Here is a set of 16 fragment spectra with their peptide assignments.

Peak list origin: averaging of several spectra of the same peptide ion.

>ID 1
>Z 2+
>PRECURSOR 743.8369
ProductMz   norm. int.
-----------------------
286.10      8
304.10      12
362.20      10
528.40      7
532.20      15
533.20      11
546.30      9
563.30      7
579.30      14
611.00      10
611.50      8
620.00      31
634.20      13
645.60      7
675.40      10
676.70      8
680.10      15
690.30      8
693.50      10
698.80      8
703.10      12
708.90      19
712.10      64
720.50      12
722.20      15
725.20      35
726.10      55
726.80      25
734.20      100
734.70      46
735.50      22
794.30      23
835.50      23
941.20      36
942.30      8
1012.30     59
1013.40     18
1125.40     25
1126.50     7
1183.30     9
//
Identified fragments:
304.10: y2+ +ER
579.30: y4+ +C(+57.02)D
680.10: y5+ +T
794.30: y6+ +N
941.20: y7+ +M(+15.99)
1012.30: y8+ +A
1125.40: y9+ +L
563.30: y9++
620.00: y10++ +L
362.20: b3+ +TFL
546.30: b5+ +LA
286.10: y2-H2O+
528.40: b5-H2O+
693.50: y11++ or b6+
734.70: p-H2O++
942.30: y7+ isotope
1013.40: y8+ isotope
1126.50: y9+ isotope
Sequence: TFLLAM(+15.99)NTC(+57.02)DER
Match probability: 99%
Modifications: oxidation on M6 and carbamidomethylation on C9
Molecular formula: C61H99N17O22S2

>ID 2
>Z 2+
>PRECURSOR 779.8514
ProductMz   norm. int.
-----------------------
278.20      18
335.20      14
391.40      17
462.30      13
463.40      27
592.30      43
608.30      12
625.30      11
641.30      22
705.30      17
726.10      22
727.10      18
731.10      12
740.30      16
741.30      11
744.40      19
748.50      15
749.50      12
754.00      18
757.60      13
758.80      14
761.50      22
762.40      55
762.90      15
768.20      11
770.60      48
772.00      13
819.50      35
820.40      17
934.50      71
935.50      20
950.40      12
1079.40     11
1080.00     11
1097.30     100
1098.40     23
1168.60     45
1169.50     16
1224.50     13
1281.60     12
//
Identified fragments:
335.20: y2+ +C(+57.02)R
463.40: y3+ +Q
592.30: y4+ +E
705.30: y5+ +L
819.50: y6+ +N
934.50: y7+ +D
1097.30: y8+ +Y
1168.60: y9+ +A
1281.60: y10+ +L
641.30: y10++
278.20: b2+ +YN
391.40: b3+ +L
462.30: b4+ +A
625.30: b5+ +Y
740.30: b6+ +D
1224.50: b10+
608.30: b5-NH3+
950.40: b8-NH3+
770.60: p-H2O++
820.40: y6+ isotope
935.50: y7+ isotope
1098.40: y8+ isotope
1169.50: y9+ isotope
Sequence: YNLAYDNLEQC(+57.02)R
Match probability: 99%
Modifications: carbamidomethylation on C11
Molecular formula: C66H99N19O23S

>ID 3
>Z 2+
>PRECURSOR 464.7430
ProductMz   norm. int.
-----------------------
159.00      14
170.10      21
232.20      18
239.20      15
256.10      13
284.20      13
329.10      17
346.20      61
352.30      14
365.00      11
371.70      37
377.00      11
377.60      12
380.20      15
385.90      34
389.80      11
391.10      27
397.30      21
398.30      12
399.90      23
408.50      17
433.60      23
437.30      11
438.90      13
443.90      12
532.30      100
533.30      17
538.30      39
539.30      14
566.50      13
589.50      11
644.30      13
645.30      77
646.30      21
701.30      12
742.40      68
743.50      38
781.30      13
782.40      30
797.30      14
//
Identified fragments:
232.20: y2+ +GR
346.20: y3+ +N
532.30: y4+ +W
645.30: y5+ +L
742.40: y6+ +P
371.70: y6++
284.20: b2+ +WP
397.30: b3+ +L
256.10: a2+
533.30: y4+ isotope
646.30: y5+ isotope
743.50: y6+ isotope
Sequence: WPLWNGR
Match probability: 99%
Modifications: none
Molecular formula: C45H61N13O9

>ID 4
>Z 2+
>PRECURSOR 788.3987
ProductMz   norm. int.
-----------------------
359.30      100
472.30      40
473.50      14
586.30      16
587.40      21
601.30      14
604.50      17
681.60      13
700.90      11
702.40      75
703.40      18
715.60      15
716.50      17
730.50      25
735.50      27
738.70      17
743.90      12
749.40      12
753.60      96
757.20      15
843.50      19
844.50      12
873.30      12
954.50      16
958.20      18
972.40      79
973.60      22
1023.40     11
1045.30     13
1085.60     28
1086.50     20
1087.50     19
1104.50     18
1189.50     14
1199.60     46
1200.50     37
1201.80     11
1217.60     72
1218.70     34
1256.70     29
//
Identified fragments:
359.30: y3+ +PDK
472.30: y4+ +I
601.30: y5+ +E
730.50: y6+ +E
843.50: y7+ +L
972.40: y8+ +E
1085.60: y9+ +I
1199.60: y10+ +N
1256.70: y11+ +G
702.40: y12++ +F
1104.50: b10+
1217.60: b11+ +I
954.50: y8-H2O+
586.30: b6-H2O+
587.40: b6-NH3+
844.50: y7+ isotope
973.60: y8+ isotope
1200.50: y10+ isotope
1218.70: b11+ isotope
Sequence: TAFGNIELEEIPDK
Match probability: 99%
Modifications: none
Molecular formula: C70H110N16O25

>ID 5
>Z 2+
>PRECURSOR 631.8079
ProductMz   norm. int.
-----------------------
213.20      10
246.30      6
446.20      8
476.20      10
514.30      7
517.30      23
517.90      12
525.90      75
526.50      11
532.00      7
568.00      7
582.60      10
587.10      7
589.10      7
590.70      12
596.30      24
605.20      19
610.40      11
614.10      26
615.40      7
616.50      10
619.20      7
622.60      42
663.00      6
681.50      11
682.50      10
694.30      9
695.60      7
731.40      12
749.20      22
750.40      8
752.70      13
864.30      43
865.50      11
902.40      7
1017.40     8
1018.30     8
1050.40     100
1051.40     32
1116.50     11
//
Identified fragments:
246.30: y2+ +VK
476.20: y4+ +DD
749.20: y6+ +C(+57.02)L
864.30: y7+ +D
1050.40: y8+ +W
525.90: y8++
213.20: b2+ +VL
514.30: b4+ +WD
902.40: b7+ +C(+57.02)LD
1017.40: b8+ +D
1116.50: b9+ +V
731.40: y6-H2O+
622.60: p-H2O++
1051.40: y8+ isotope
Sequence: VLWDC(+57.02)LDDVK
Match probability: 99%
Modifications: carbamidomethylation on C5
Molecular formula: C56H87N13O18S

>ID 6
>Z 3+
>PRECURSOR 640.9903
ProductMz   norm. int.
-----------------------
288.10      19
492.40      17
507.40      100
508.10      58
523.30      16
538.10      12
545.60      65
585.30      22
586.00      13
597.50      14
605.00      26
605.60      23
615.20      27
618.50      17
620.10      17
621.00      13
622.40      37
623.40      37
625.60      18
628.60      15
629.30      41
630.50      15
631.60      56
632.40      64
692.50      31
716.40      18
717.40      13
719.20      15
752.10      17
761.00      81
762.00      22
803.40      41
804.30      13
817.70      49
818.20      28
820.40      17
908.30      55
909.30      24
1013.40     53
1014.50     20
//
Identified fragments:
492.40: y4+
629.30: y5+ +H
716.40: y6+ +S
803.40: y7+ +S
1013.40: y9+ +PI
507.40: y9++
585.30: y11++ +GV
692.50: y13++ +DV
761.00: y14++ +H
817.70: y15++ +L
545.60: y15+++
288.10: b2+ +TW
538.10: b4+ +LH
908.30: b8+
804.30: y7+ isotope
909.30: b8+ isotope
1014.50: y9+ isotope
Sequence: TWLHDVGVPISSHESTR
Match probability: 99%
Modifications: none
Molecular formula: C84H129N25O27

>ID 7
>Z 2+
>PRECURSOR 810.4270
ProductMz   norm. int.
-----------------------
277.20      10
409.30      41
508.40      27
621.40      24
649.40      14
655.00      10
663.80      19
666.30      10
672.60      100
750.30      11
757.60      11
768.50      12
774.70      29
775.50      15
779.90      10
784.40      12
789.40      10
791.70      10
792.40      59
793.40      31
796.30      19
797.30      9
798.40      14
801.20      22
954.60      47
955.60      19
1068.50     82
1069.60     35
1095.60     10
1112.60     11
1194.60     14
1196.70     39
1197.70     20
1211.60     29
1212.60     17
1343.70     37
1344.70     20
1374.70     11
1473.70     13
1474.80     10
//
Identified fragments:
409.30: y3+ +YVK
508.40: y4+ +V
621.40: y5+ +I
750.30: y6+ +E
954.60: y8+ +FG
1068.50: y9+ +N
1196.70: y10+ +Q
1343.70: y11+ +F
672.60: y11++
277.20: b2+ +YL
666.30: b5+ +FQN
1112.60: b9+
1211.60: b10+ +V
1374.70: b11+ +Y
1473.70: b12+ +V
789.40: y7-H2O+
649.40: b5-NH3+
796.30: b6-NH3+
1095.60: b9-NH3+
1194.60: b10-NH3+
801.20: p-H2O++
797.30: b6-NH3+ isotope
955.60: y8+ isotope
1069.60: y9+ isotope
1197.70: y10+ isotope
1212.60: b10+ isotope
1344.70: y11+ isotope
1474.80: b12+ isotope
Sequence: YLFQNFGEIVYVK
Match probability: 99%
Modifications: none
Molecular formula: C80H114N16O20

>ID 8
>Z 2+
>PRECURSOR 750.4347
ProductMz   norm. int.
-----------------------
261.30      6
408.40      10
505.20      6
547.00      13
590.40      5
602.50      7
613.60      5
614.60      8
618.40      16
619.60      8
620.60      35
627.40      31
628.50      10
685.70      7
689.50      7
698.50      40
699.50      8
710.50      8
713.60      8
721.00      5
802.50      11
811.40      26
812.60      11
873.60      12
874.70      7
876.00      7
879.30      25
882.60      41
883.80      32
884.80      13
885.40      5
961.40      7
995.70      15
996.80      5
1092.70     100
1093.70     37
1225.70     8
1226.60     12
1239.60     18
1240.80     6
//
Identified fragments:
627.40: y6+
698.50: y7+ +A
811.40: y8+ +L
882.60: y9+ +A
995.70: y10+ +I
1092.70: y11+ +P
547.00: y11++
1239.60: y12+ +F
620.60: y12++
261.30: b2+ +YP
408.40: b3+ +F
505.20: b4+ +P
618.40: b5+ +I
689.50: b6+ +A
802.50: b7+ +L
873.60: b8+ +A
1225.70: b12+
590.40: a5+
619.60: b5+ isotope
628.50: y6+ isotope
699.50: y7+ isotope
812.60: y8+ isotope
874.70: b8+ isotope
996.80: y10+ isotope
1093.70: y11+ isotope
Sequence: YPFPIALAPVGVQK
Match probability: 99%
Modifications: none
Molecular formula: C74H114N16O17

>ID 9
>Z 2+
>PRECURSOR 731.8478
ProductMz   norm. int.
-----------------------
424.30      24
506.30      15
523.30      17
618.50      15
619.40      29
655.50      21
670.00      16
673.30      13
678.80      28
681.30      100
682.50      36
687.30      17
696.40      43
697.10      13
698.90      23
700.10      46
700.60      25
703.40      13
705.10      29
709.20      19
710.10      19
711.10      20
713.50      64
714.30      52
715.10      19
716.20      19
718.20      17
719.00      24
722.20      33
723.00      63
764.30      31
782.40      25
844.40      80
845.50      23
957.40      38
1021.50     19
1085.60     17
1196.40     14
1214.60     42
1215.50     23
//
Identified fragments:
424.30: y3+ +NYK
523.30: y4+ +V
681.30: y6+ +GT
844.40: y7+ +Y
957.40: y8+ +L
1085.60: y9+ +Q
1214.60: y10+ +E
619.40: b5+
782.40: b6+ +Y
764.30: b6-H2O+
1021.50: b9-H2O+
506.30: b4+ or y4-NH3+
723.00: p-H2O++
845.50: y7+ isotope
1215.50: y10+ isotope
Sequence: TM(+15.99)EQLYGTVNYK
Match probability: 99%
Modifications: oxidation on M2
Molecular formula: C64H99N15O22S

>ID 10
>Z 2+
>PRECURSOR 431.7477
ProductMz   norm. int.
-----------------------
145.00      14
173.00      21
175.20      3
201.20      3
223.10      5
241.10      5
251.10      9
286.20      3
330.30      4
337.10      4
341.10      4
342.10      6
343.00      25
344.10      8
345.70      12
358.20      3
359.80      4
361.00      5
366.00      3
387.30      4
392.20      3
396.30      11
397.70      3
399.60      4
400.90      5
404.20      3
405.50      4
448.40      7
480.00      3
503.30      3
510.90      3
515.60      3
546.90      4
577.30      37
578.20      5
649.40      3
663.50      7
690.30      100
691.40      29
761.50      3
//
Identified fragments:
577.30: y5+
690.30: y6+ +I
345.70: y6++
761.50: y7+ +A
173.00: b2+ +TA
286.20: b3+ +I
145.00: a2+
578.20: y5+ isotope
691.40: y6+ isotope
Sequence: TAIETISK
Match probability: 95%
Modifications: none
Molecular formula: C37H67N9O14

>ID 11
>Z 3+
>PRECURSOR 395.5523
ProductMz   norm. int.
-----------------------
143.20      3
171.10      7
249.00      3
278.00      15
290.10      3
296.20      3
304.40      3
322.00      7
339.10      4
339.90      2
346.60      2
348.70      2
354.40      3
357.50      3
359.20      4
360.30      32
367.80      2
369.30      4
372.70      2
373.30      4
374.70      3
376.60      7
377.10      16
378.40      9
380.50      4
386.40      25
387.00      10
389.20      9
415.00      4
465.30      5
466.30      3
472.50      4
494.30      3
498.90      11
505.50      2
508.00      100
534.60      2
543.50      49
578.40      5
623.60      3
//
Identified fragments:
465.30: y4+
578.40: y5+ +L
415.00: y7++ +HI
472.50: y8++ +D
508.00: y9++ +A
543.50: y10++ +A
171.10: b2+ +VA
494.30: b5+ +ADH
304.40: b6++ +I
360.30: b7++ +L
498.90: y9-H2O++
143.20: a2+
Sequence: VAADHILFGNK
Match probability: 99%
Modifications: none
Molecular formula: C54H85N15O15

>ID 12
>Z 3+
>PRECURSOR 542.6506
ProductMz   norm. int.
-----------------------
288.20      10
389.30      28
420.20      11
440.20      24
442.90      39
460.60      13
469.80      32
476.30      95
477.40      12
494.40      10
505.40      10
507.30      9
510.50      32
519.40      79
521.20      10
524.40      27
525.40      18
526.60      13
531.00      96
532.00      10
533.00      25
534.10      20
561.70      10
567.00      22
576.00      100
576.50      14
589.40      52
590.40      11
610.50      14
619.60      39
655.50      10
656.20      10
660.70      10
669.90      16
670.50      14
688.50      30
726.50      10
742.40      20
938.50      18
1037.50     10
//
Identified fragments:
288.20: y2+ +LR
389.30: y3+ +T
476.30: y4+ +S
589.40: y5+ +L
688.50: y6+ +V
442.90: y8++ +PV
742.40: b7+
420.20: b8++ +P
938.50: b9+ +V
469.80: b9++
1037.50: b10+ +V
519.40: b10++
576.00: b11++ +L
619.60: b12++ +S
669.90: b13++ +T
726.50: b14++ +L
510.50: b10-H2O++
567.00: b11-H2O++
610.50: b12-H2O++
477.40: y4+ isotope
590.40: y5+ isotope
Sequence: YHLGLASPVVLSTLR
Match probability: 99%
Modifications: none
Molecular formula: C75H124N20O20

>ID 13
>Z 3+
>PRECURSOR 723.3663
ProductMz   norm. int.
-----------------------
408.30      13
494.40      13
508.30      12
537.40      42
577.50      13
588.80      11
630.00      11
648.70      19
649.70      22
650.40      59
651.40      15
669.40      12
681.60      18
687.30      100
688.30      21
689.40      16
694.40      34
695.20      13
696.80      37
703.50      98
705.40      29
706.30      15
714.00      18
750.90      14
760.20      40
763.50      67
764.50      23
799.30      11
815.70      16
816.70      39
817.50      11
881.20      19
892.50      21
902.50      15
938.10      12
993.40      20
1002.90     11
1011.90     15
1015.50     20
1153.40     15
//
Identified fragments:
408.30: y3+ +NFK
537.40: y4+ +E
650.40: y5+ +L
763.50: y6+ +I
892.50: y7+ +E
993.40: y8+ +T
1153.40: y9+ +C(+57.02)
577.50: y9++
902.50: b8+
1015.50: b9+ +I
508.30: b9++
703.50: b12++ +C(+57.02)TE
760.20: b13++ +I
816.70: b14++ +L
881.20: b15++ +E
938.10: b16++ +N
1011.90: b17++ +F
630.00: b11-H2O++
694.40: b12-H2O++
750.90: b13-H2O++
651.40: y5+ isotope
764.50: y6+ isotope
Sequence: VGFGIHQYIC(+57.02)TEILENFK
Match probability: 99%
Modifications: carbamidomethylation on C10
Molecular formula: C100H150N24O28S

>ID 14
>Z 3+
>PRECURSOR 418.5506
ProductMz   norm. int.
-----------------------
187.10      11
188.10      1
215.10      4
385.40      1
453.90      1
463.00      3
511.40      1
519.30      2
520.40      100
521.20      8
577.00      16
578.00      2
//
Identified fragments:
519.30: y4+
463.00: y7++ +EYL
520.40: y8++ +D
577.00: y9++ +L
215.10: b2+ +TL
187.10: a2+
Sequence: TLDEYLSERK
Match probability: 90%
Modifications: none
Molecular formula: C54H88N14O20

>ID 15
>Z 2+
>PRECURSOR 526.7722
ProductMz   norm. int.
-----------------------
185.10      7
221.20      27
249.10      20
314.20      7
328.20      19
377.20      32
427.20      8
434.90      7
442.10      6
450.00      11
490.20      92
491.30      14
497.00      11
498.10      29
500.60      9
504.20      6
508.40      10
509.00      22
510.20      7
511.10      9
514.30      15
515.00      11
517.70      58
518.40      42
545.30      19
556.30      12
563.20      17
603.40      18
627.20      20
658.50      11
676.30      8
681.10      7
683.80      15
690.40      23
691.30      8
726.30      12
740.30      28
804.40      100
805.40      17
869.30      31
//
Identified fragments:
377.20: y3+ +SDR
490.20: y4+ +L
603.40: y5+ +I
690.40: y6+ +S
804.40: y7+ +N
249.10: b2+ +TF
563.20: b5+ +NSI
676.30: b6+ +L
545.30: b5-H2O+
221.20: a2+
517.70: p-H2O++
491.30: y4+ isotope
691.30: y6+ isotope
805.40: y7+ isotope
Sequence: TFNSILSDR
Match probability: 99%
Modifications: none
Molecular formula: C45H73N13O16

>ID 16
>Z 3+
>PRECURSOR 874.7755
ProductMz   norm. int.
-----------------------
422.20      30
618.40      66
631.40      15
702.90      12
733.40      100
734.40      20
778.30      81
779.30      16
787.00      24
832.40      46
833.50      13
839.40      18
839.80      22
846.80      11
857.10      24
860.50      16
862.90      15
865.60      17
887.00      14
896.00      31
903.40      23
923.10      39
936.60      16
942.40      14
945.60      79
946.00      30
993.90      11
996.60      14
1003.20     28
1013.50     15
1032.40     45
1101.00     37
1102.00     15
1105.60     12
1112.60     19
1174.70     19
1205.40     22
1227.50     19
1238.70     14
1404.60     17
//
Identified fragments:
422.20: y3+ +FQK
618.40: y5+ +PV
733.40: y6+ +D
832.40: y7+ +V
903.40: y8+ +A
1032.40: y9+ +E
923.10: y18++
996.60: y19++ +M(+15.99)
1105.60: y21++ +FA
631.40: b6+
778.30: b7+ +M(+15.99)
1404.60: b14+
702.90: b14++
860.50: b17++ +SVE
896.00: b18++ +A
945.60: b19++ +V
1003.20: b20++ +D
1101.00: b22++ +PV
1174.70: b23++ +F
1238.70: b24++ +Q
865.60: y17-H2O++
787.00: b16-H2O++
887.00: b18-H2O++
936.60: b19-H2O++
993.90: b20-H2O++
734.40: y6+ isotope
779.30: b7+ isotope
833.50: y7+ isotope
Sequence: VVDVFAM(+15.99)PQSGTGVSVEAVDPVFQK
Match probability: 90%
Modifications: oxidation on M7
Molecular formula: C117H184N28O38S

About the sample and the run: The sample is from Schizosaccharomyces pombe. The fragments were produced by CID. The fragment scans are low resolution (about ±0.5 m/z).